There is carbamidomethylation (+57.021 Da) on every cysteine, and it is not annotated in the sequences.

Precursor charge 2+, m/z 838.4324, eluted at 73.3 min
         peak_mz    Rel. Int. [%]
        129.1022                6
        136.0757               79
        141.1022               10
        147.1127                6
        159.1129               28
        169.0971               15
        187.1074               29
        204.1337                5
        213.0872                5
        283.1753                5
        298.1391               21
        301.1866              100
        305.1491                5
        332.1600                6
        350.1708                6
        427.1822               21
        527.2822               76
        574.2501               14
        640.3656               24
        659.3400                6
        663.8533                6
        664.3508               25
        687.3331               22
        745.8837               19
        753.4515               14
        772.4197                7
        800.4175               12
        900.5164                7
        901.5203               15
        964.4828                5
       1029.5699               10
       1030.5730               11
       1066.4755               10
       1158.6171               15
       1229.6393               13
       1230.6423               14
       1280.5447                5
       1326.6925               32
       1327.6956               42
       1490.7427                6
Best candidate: SVYPAEEFLLPEPGK 0.99
Modifications: none
Molecular formula: C79H118N16O24
Mass error: -0.1 ppm
Matched intensity: 81%
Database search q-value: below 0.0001
Precursor neutral mass: 1674.850 Da
Labelled peaks: y3 at 301.1866 | Imm-Y at 136.0757 | y5 at 527.2822 | y12 13C at 1327.6956 | y12 at 1326.6925 | b2 at 187.1074 | a2 at 159.1129 | y6 at 640.3656 | int. PAEEFL at 687.3331 | int. PAE at 298.1391 | int. PAEE at 427.1822 | b2-H2O at 169.0971 | y11 13C at 1230.6423 | y7 at 753.4515 | int. PAEEF at 574.2501 | y11 at 1229.6393 | y9 13C at 1030.5730 | y9 at 1029.5699 | y8 at 900.5164 | y1-H2O at 129.1022 | b3-H2O at 332.1600 | y1 at 147.1127 | y12++ at 663.8533 | b3 at 350.1708 | y2 at 204.1337 | y3-H2O at 283.1753

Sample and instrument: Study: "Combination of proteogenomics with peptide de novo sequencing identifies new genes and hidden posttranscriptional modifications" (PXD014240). Origin (species): Sordaria macrospora. Experimental condition: strain: R19027 (wild type); genotype: wild type; genome: PRJNA391581; material: mycelium; time: 7 days; medium: BMM liquid medium; method: trypsin digestion, pH 8. Protease: trypsin.